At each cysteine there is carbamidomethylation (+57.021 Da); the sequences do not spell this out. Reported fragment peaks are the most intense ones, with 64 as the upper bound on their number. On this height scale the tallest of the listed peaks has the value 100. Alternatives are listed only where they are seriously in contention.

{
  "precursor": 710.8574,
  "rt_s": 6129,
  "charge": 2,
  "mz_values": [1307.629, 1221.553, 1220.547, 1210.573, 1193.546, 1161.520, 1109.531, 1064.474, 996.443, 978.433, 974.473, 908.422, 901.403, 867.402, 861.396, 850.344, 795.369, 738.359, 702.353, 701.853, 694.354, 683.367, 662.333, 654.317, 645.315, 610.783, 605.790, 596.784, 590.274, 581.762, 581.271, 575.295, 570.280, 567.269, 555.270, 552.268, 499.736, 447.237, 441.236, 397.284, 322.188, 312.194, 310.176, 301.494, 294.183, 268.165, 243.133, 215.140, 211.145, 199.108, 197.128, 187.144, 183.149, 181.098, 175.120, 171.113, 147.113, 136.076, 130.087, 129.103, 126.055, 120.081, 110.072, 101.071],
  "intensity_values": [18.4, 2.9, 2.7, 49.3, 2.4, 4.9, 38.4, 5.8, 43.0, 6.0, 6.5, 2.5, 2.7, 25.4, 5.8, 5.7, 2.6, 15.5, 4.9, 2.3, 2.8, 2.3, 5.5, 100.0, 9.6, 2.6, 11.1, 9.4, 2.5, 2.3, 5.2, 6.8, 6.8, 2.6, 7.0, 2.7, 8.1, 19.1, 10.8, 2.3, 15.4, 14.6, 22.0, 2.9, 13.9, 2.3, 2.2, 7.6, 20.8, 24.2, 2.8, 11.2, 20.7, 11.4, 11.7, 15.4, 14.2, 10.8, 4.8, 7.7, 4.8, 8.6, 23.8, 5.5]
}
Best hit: IPTLEEYQHYK, probability 99%
Molecular formula: C66H97N15O20
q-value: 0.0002
Peptide ends: one end was not made by the enzyme
Stretches of unproven order: none
Peak annotations: {"y10++": 654.317, "y9": 1210.573, "y7": 996.443, "y8": 1109.531, "y6": 867.402, "internal PT": 199.108, "immonium H": 110.072, "y2": 310.176, "b2": 211.145, "a2": 183.149, "y3": 447.237, "y10": 1307.629, "y5": 738.359, "internal PT-CO": 171.113, "b3": 312.194, "y1": 147.113, "b3-H2O": 294.183, "internal PT-H2O": 181.098, "internal TL-CO": 187.144, "y9++": 605.790, "internal PTLE": 441.236, "immonium Y": 136.076, "y10-H2O++": 645.315, "y9-H2O++": 596.784, "y1-H2O": 129.103, "internal TL": 215.140, "y8++": 555.270, "internal PTLEE": 570.280, "y4": 575.295, "b8": 974.473, "y7-H2O": 978.433, "immonium Q": 101.071, "parent-NH3++": 702.353, "y1-NH3": 130.087, "internal TL-H2O": 197.128, "y9-NH3": 1193.546, "b6": 683.367, "parent-H2O++": 701.853, "internal LE": 243.133}

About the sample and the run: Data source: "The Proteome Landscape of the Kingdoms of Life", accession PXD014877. Conditions of this sample: organism: Gallus gallus; fraction: high-pH fraction 7. The peptides result from digestion with trypsin. Mass spectrometer Q Exactive, fragmentation HCD.